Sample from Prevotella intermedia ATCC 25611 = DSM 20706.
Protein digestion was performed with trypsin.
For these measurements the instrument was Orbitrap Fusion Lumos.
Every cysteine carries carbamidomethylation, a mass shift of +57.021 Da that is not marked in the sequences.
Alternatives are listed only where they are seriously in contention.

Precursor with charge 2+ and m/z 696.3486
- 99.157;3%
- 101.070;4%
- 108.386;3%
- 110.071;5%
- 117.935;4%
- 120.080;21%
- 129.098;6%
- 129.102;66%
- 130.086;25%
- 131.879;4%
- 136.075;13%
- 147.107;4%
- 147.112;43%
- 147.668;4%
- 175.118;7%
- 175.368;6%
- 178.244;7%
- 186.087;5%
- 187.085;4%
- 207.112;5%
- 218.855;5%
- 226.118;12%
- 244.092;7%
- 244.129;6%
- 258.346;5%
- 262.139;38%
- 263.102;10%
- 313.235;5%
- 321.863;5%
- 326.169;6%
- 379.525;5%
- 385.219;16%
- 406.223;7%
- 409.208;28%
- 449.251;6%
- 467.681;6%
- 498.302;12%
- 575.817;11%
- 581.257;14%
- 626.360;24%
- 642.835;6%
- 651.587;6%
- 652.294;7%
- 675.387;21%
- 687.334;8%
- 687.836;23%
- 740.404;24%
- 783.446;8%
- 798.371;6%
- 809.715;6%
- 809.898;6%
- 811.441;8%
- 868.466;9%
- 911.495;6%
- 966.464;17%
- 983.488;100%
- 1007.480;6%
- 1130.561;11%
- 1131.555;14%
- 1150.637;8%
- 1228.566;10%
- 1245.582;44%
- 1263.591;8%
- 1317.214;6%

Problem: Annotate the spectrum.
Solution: 147.112 is y1, 262.139 is y2, 409.208 is y3, 581.257 is y5, 652.294 is y6, 1007.480 is y9, 385.219 is b3, 498.302 is b4, 626.360 is b5, 740.404 is b6, 811.441 is b7, 406.223 is b7^2+, 868.466 is b8, 983.488 is b9, 1130.561 is b10, 1245.582 is b11, 129.102 is y1-H2O, 130.086 is y1-NH3, 244.129 is y2-H2O, 966.464 is b9-NH3, 1228.566 is b11-NH3, 783.446 is a7, 687.836 is p-NH3^2+, 186.087 is int NA, 244.092 is int AGD, 263.102 is int DF, 101.070 is Imm-Q, 120.080 is Imm-F, 1131.555 is b10 isotope

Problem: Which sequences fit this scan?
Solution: RVELQNAGDFDK 0.99

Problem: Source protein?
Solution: Tryptophan--tRNA ligase (PI172_1749, A0AAD1BHE6), residues 35 to 46; the same sequence is also encoded elsewhere (other genes: 2).

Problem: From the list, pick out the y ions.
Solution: y1, y2, y3, y5, y6 and y9.

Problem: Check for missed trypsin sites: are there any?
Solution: 1 found, after R1.